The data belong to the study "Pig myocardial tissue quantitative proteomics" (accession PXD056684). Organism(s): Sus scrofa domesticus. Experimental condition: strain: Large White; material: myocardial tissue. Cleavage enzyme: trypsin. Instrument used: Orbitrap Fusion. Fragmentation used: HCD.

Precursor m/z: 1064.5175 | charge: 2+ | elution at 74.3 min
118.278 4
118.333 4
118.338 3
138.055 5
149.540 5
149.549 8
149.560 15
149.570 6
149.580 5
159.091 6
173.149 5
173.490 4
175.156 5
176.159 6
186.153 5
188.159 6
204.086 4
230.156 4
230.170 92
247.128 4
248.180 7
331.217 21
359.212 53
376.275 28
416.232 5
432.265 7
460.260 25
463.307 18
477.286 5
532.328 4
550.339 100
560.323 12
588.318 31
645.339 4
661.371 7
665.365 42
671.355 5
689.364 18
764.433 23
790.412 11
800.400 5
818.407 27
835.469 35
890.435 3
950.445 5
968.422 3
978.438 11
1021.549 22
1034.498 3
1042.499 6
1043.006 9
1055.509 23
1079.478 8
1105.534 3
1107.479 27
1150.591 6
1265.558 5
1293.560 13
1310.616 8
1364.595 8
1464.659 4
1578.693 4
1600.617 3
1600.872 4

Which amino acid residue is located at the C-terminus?
Lysine, written K.

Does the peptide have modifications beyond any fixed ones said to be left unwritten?
Yes, as follows: a TMT 6/10/11-plex tag on the N-terminus, carbamidomethylation on C6 and a TMT 6/10/11-plex tag on K14.

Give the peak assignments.
imm W 159.091; cleaved tag 230.170; a1 331.217; b1 359.212; y1 376.275; a2 432.265; b2 460.260; y2 463.307; y3-H2O 532.328; y3 550.339; a3 560.323; b3 588.318; a4 661.371; y4 665.365; b4-H2O 671.355; b4 689.364; y5 764.433; a5 790.412; b5-H2O 800.400; b5 818.407; y6 835.469; a6 950.445; b6 978.438; y7 1021.549; prec-H2O^2 1055.509; b7 1107.479; y8 1150.591; a8 1265.558; b8 1293.560; y9 1310.616; b9 1364.595; b11 1578.693

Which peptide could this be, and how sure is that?
[TMT6plex]-ETQTEC[Carbamidomethyl]EWAVDSSK[TMT6plex] 99%

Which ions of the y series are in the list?
y1, y2, y3, y4, y5, y6, y7, y8 and y9.

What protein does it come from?
Desmoplakin (A0A480EUM4), residues 1961 to 1974 (not unique: other genes encoding it, 6).

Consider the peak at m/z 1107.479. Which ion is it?
The peak at m/z 1107.479 is assigned to b7, which represents the first 7 residues (ETQTECE), charge 1+.

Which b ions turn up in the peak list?
b1, b2, b3, b4, b5, b6, b7, b8, b9 and b11.